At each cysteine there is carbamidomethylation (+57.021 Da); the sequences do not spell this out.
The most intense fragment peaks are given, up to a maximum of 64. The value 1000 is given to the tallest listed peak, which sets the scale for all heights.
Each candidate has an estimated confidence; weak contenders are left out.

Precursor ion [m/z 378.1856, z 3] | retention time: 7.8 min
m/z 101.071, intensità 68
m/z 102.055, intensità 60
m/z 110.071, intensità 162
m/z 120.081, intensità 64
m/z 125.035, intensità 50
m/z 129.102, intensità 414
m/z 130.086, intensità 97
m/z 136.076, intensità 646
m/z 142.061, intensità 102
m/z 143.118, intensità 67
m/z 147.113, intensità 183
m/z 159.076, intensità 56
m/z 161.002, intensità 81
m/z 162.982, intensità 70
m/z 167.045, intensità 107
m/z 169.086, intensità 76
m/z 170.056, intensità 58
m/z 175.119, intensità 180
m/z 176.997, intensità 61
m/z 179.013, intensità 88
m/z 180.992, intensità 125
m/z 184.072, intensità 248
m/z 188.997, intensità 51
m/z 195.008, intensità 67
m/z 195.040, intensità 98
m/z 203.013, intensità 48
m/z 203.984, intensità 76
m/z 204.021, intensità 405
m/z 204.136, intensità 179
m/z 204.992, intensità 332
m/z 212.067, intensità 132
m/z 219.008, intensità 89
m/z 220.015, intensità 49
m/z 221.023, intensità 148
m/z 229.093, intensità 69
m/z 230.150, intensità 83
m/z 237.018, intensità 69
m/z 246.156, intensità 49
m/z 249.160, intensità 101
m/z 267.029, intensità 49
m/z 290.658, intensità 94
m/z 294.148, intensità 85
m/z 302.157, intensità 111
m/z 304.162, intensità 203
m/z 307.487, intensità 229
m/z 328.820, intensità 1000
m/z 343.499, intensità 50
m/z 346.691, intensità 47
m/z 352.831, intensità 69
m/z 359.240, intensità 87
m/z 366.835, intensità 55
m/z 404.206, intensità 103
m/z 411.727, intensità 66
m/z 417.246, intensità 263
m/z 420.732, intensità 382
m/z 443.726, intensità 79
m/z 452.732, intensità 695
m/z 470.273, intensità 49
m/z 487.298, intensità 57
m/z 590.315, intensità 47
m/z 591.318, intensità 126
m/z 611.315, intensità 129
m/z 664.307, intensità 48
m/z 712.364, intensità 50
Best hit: NNPDRLEM[Oxidation]K (high, 99%)
Formula: C45H77N15O17S
Calculated mass: 1131.5343 Da
Precursor mass error: +0.6 ppm
Cleavages seen: 5 of 8
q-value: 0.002
Measured neutral mass: 1131.535 Da
Residues whose order the peaks leave open: R5-E7
Fragment ions: y1 at 147.113, y2 at 294.148, y5^2 at 346.691, y6^2 at 404.206, y7^2 at 452.732, y7^3 at 302.157, b2 at 229.093, y1-H2O at 129.102, y1-NH3 at 130.086, y2-CH4SO at 230.150, y7-CH4SO^2 at 420.732, y7-H2O^2 at 443.726, b2-NH3 at 212.067, E immonium at 102.055

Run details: Digestion protease: trypsin. Instrument: Orbitrap Exploris 480 (fragmentation by HCD).